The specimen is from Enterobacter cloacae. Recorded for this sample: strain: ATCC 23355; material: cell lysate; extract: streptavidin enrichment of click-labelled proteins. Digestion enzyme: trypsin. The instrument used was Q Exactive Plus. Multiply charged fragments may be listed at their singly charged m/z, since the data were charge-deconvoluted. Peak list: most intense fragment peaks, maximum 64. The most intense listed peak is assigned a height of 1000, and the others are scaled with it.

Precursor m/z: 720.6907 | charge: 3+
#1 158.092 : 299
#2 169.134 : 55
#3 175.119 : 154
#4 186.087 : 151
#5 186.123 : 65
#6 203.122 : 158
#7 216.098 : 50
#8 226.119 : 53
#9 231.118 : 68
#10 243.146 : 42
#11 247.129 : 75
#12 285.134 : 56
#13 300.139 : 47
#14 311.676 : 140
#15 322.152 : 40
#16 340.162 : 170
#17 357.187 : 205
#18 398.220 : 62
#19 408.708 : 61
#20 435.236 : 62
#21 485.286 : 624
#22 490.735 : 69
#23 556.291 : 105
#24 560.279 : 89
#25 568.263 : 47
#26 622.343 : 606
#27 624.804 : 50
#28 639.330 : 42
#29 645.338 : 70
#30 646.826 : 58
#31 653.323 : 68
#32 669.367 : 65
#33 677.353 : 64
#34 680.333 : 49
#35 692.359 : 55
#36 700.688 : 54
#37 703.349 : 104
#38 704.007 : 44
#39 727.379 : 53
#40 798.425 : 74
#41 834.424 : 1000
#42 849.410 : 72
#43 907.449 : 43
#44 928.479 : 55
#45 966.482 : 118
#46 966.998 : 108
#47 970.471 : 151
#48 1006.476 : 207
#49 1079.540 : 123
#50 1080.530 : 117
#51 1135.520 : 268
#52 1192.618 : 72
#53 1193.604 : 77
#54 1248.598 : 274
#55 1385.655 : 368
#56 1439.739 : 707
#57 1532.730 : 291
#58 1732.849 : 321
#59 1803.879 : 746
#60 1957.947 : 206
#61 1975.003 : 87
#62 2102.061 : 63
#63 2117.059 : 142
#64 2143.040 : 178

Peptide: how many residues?
It contains 19 residues.

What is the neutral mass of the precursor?
Subtract 1.00728 from the m/z and multiply the result by 3: 2159.050 Da.

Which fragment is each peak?
- 175.119: y1
- 485.286: y4
- 243.146: y4(2+)
- 622.343: y5
- 311.676: y5(2+)
- 834.424: y7
- 1006.476: y9
- 1135.520: y10
- 568.263: y10(2+)
- 1248.598: y11
- 624.804: y11(2+)
- 1385.655: y12
- 1532.730: y13
- 1732.849: y15
- 1803.879: y16
- 1975.003: y17
- 186.087: b2
- 357.187: b3
- 408.708: y7-H2O(2+)
- 1957.947: y17-NH3
- 340.162: b3-NH3
- 1193.604: b11-H2O
- 703.349: b13-H2O(2+)
- 158.092: a2
- 1080.530: prec(2+)
- 285.134: internal FH
- 398.220: internal IFH

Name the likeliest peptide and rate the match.
NAK[+43.0058]ASIFHIEGDPDHPVNR
Estimated confidence: 90%
Next best: none found

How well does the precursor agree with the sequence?
theoretical_mz=720.6909; error=-0.3 ppm.